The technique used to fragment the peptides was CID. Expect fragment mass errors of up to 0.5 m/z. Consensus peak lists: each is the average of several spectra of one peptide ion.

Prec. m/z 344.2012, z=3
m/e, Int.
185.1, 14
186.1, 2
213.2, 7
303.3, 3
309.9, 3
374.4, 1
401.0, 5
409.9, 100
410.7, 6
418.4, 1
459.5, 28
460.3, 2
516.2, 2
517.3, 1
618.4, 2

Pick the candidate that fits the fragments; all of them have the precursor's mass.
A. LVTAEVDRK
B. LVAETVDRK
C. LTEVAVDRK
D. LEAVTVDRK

Answer: B (LVAETVDRK).

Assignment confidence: very strong, 99%
Ion assignments:
303.3 → y2
517.3 → y4
618.4 → y5
309.9 → y5++
409.9 → y7++
459.5 → y8++
213.2 → b2
401.0 → y7-H2O++
185.1 → a2